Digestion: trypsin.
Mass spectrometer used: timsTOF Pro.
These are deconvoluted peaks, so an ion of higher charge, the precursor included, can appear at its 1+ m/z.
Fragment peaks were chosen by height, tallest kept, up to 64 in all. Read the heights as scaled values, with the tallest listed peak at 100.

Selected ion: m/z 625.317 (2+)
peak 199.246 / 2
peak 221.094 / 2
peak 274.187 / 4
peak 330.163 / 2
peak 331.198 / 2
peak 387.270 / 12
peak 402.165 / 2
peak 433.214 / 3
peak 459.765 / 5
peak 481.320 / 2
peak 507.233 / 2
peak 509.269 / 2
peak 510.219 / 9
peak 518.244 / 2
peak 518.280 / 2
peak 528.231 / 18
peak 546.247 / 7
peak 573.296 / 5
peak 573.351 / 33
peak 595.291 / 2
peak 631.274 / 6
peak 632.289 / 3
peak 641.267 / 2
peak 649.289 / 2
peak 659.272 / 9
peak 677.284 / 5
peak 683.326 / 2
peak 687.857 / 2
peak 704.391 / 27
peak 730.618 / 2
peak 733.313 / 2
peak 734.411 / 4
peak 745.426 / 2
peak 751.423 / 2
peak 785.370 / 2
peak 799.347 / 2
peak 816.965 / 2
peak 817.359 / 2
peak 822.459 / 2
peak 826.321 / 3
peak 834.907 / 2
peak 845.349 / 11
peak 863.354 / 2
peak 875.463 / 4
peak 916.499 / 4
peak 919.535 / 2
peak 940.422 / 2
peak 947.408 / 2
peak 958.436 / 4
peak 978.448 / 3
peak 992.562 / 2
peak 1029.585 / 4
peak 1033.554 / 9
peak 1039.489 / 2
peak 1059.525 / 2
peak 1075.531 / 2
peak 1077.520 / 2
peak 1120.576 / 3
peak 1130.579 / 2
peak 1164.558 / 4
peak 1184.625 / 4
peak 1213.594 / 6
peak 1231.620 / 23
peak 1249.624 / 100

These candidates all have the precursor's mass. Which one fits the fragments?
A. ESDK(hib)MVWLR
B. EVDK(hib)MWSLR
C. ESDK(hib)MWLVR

The answer is C, ESDK(hib)MWLVR.

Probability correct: 0.90
Annotated peaks: {"y2 +VR": 274.187, "y3 +L": 387.270, "y4 +W": 573.351, "y5 +M": 704.391, "y6++ +K(hib)": 459.765, "y7 +D": 1033.554, "y8 +S": 1120.576, "b4": 546.247, "b5 +M": 677.284, "b6 +W": 863.354, "b8 +LV": 1075.531, "b4-H2O": 528.231, "b5-H2O": 659.272, "b6-H2O": 845.349, "b7-H2O": 958.436, "a4": 518.244, "a5": 649.289, "precursor": 1249.624}